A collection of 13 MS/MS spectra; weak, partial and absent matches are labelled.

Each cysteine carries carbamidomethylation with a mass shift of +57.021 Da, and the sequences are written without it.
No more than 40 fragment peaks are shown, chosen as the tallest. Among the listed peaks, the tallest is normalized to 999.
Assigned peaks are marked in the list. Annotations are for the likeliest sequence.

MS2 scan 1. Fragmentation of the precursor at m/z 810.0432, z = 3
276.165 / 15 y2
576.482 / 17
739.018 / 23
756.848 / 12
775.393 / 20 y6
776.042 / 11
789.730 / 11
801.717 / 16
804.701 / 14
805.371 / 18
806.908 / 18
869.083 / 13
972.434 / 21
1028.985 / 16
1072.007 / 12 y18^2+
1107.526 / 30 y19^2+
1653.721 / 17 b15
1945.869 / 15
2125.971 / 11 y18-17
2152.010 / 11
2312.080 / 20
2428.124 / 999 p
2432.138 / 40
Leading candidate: DVASLSSQLQDTQELLQEETR, carrying a calcium ion in place of two protons (+37.947 Da) at an undetermined site (prob. 40%)
Observed mass: 2427.108 Da

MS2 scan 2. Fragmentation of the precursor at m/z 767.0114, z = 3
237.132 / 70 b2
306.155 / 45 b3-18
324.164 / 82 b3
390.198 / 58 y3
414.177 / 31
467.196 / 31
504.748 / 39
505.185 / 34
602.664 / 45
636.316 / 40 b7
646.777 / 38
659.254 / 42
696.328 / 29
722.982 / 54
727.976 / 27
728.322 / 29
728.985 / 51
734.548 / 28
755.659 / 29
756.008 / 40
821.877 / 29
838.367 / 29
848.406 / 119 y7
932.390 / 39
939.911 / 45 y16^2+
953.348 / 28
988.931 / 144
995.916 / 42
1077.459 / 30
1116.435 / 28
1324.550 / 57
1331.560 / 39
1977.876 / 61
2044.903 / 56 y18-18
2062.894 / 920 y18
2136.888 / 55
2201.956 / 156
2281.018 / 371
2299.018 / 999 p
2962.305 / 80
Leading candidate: VHSPSGALEECYVTEIDQDK with a sodium ion in place of a proton (+21.982 Da); the site is not settled (prob. 40%)
Observed mass: 2298.012 Da

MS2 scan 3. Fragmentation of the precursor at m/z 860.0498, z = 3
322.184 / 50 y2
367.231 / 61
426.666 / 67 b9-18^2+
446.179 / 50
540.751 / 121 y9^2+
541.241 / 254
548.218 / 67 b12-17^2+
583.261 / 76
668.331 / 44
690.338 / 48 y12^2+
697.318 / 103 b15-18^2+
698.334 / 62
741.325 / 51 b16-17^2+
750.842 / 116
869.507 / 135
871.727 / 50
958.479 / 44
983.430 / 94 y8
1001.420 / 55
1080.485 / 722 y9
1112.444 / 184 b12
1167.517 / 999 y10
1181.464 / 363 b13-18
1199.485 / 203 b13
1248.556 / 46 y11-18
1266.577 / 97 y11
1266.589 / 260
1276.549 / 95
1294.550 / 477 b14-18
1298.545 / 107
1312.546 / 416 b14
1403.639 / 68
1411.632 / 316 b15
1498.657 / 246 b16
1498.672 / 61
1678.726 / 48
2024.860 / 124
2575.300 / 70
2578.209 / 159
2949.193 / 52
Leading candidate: MHTAAGDEGGGQSLVSPGSCLEDFR (prob. 90%)
Formula: C105H164N32O40S2
Mass error: +2.0 ppm
Intensity explained: 70%
Backbone bonds with an ion: 7 of 24
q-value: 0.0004
Observed mass: 2577.128 Da

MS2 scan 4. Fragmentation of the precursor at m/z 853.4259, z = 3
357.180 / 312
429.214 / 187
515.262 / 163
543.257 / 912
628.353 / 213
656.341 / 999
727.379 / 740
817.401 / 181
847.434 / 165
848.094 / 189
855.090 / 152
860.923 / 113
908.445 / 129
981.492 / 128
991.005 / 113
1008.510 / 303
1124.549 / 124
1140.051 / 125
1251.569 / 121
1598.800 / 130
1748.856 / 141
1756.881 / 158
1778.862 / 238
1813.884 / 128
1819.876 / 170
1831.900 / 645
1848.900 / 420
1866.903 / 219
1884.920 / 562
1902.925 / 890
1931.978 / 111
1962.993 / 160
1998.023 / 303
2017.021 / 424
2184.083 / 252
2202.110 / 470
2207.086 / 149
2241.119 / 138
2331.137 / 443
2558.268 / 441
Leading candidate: none found
Observed mass: 2557.256 Da

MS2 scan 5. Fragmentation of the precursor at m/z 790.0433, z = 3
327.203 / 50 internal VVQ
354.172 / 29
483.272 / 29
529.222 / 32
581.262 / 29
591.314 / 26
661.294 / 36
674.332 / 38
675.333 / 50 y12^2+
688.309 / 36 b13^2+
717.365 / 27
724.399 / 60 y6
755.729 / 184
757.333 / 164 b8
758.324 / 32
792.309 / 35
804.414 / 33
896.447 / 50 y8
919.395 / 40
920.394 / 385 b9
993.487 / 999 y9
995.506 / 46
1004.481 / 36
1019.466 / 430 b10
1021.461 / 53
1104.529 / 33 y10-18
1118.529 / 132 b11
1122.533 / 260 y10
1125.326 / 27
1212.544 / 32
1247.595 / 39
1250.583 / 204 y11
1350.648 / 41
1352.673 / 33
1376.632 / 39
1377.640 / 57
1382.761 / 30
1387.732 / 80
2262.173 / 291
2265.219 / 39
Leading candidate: KD[Dehydrated]GSCGVAYVVQEPGDYEVSVK (prob. 20%) / KDGS[Dehydrated]CGVAYVVQEPGDYEVSVK (prob. 15%)
Localization is not certain.
Observed mass: 2367.108 Da

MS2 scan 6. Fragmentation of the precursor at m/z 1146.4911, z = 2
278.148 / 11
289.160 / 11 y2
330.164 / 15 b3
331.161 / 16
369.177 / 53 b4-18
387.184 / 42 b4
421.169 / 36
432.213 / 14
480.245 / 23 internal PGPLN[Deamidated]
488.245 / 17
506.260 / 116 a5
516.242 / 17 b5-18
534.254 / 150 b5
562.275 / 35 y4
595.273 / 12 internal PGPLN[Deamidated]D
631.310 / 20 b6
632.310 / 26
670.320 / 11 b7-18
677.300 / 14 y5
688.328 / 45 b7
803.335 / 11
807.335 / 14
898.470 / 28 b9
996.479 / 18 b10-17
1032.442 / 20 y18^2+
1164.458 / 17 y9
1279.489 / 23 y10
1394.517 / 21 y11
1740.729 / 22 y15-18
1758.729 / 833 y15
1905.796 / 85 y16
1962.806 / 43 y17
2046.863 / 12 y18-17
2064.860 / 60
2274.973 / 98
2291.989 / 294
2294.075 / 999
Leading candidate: DLTGFPGPLN[Deamidated]DQDN[Deamidated]EDCINR (prob. 70%) / DLTGFPGPLN[Deamidated]DQ[Deamidated]DNEDCINR (prob. 25%)
Localization is not certain.
Observed mass: 2290.968 Da

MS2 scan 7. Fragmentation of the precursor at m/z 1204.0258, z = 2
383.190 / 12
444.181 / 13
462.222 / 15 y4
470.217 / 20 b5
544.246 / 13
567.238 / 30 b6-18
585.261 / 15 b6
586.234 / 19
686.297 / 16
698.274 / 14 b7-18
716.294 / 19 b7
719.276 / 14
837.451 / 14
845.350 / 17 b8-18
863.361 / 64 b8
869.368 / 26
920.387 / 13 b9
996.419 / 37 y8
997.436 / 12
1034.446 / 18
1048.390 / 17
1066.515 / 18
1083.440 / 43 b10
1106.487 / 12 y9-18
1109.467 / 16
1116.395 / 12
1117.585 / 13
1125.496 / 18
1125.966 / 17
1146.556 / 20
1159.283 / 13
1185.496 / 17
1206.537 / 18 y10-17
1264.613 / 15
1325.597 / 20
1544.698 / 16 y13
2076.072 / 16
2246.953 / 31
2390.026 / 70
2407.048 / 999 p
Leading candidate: SGPVEDMFGYTVQQYENEEGK (prob. 90%)
Formula: C104H151N25O39S
Mass error: +2.0 ppm
Intensity explained: 74%
Backbone bonds with an ion: 8 of 20
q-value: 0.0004
Observed mass: 2406.037 Da

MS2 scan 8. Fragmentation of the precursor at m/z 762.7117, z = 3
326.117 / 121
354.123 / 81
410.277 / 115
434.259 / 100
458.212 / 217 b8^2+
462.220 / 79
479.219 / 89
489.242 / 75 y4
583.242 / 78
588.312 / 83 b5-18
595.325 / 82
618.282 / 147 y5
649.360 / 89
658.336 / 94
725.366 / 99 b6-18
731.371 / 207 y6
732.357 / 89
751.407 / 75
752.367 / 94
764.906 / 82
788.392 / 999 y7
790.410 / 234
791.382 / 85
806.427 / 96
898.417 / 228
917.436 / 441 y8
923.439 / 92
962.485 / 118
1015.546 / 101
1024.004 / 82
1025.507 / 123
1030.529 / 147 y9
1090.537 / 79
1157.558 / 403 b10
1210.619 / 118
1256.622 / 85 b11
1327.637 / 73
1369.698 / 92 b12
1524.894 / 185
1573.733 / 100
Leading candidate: ELYLSHN[Deamidated]GIEVIEGLENNNK (prob. 85%)
Formula: C99H156N26O36
Mass error: -1.9 ppm
Intensity explained: 50%
Backbone bonds with an ion: 8 of 19
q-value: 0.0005
Observed mass: 2285.113 Da

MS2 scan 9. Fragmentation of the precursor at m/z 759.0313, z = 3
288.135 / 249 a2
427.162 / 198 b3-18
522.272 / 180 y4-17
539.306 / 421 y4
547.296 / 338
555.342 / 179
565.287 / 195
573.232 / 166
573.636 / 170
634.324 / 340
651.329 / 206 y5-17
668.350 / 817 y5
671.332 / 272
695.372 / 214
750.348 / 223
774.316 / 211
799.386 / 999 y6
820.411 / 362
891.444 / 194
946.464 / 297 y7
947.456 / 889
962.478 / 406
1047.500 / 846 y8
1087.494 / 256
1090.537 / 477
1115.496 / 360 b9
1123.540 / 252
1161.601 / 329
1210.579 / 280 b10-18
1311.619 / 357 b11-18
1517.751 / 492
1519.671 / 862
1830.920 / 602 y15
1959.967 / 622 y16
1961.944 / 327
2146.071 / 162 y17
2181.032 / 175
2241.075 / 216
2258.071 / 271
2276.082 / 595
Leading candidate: EWEN[Deamidated]NKEALLTFMEQVHR (prob. 50%) / EWENN[Deamidated]KEALLTFMEQVHR (prob. 45%)
Localization is not certain.
Observed mass: 2274.072 Da

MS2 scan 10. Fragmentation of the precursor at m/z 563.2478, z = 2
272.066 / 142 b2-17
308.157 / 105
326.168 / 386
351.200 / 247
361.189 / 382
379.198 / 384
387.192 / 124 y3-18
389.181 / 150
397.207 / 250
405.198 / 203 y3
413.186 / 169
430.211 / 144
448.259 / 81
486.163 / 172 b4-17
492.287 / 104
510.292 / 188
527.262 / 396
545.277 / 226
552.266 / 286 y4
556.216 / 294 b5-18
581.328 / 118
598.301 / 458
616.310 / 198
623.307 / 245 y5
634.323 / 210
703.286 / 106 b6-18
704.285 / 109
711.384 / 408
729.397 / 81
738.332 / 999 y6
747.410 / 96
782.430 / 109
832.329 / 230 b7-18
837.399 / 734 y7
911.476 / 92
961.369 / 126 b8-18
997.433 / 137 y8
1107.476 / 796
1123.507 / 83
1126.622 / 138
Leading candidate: QCVDAFEEK (prob. 99%)
Formula: C47H72N12O18S
Mass error: +0.2 ppm
Intensity explained: 38%
Backbone bonds with an ion: 6 of 8
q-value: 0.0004
Observed mass: 1124.481 Da

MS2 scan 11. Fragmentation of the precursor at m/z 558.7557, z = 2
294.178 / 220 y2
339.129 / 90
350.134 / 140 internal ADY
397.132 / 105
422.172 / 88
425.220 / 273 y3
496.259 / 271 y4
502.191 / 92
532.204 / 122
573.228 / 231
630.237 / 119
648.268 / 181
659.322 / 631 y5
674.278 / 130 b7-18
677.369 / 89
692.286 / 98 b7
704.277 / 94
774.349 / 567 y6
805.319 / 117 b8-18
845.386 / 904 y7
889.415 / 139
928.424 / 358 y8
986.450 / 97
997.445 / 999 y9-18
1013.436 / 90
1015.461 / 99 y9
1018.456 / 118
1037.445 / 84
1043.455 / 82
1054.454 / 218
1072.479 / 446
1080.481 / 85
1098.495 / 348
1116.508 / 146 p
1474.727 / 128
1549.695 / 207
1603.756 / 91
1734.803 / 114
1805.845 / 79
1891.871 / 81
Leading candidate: TST[Dehydrated]ADYAMFK (prob. 90%)
Formula: C50H73N11O16S
Mass error: +1.0 ppm
Intensity explained: 58%
Backbone bonds with an ion: 8 of 9
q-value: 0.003
Observed mass: 1115.497 Da

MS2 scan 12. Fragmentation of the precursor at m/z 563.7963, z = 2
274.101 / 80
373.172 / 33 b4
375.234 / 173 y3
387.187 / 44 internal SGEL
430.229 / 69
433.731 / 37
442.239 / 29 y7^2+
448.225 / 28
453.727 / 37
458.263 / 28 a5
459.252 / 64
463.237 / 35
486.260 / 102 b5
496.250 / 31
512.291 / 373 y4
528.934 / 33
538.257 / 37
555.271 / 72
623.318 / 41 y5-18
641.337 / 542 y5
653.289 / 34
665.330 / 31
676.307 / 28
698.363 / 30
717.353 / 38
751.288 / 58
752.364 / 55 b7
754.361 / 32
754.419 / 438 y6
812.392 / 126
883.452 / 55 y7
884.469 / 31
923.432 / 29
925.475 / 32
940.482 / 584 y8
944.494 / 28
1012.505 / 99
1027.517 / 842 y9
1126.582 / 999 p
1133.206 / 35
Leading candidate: VSGELEHVTR (prob. 99%)
Formula: C47H79N15O17
Mass error: +0.2 ppm
Intensity explained: 79%
Backbone bonds with an ion: 7 of 9
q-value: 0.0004
Observed mass: 1125.578 Da

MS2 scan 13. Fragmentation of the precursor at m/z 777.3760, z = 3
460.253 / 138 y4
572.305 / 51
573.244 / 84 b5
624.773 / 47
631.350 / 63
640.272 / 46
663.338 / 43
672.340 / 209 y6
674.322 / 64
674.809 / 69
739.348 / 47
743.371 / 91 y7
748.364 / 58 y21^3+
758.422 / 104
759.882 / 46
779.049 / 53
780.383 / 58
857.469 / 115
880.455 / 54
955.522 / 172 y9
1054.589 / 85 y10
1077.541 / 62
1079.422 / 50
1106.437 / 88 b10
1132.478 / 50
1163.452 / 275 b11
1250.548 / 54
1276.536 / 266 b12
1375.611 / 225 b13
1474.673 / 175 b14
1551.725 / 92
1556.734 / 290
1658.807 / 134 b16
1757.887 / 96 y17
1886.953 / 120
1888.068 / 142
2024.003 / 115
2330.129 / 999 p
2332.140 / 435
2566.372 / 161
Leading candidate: SGYHQSASEHGLVVIAPDTSPR plus a sodium ion in place of a proton (+21.982 Da), site not determined (prob. 40%)
Observed mass: 2329.106 Da

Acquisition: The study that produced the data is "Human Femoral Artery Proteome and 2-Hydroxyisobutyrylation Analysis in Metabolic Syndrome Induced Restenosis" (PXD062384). Origin (species): Homo sapiens. Protease used: trypsin. Analysis was carried out on timsTOF Pro. Charge deconvolution was applied to those fragments whose charge was readable.